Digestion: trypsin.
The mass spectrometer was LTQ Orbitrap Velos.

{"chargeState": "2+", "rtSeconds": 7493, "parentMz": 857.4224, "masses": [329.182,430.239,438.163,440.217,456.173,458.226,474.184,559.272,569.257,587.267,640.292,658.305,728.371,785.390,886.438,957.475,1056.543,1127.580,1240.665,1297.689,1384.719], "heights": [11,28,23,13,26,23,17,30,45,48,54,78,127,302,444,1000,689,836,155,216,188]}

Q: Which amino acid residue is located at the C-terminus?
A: Arginine, i.e. R.

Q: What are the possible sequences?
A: EAESGLAVATGPNSPSAR
P(correct): 0.99

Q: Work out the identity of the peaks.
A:
- internal SGLA, 329.182
- y4, 430.239
- b5-H2O, 456.173
- b5, 474.184
- a6, 559.272
- b6-H2O, 569.257
- b6, 587.267
- b7-H2O, 640.292
- b7, 658.305
- y7, 728.371
- y8, 785.390
- y9, 886.438
- y10, 957.475
- y11, 1056.543
- y12, 1127.580
- y13, 1240.665
- y14, 1297.689
- y15, 1384.719

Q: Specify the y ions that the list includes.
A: y4, y7, y8, y9, y10, y11, y12, y13, y14 and y15.

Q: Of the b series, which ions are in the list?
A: b5, b6 and b7.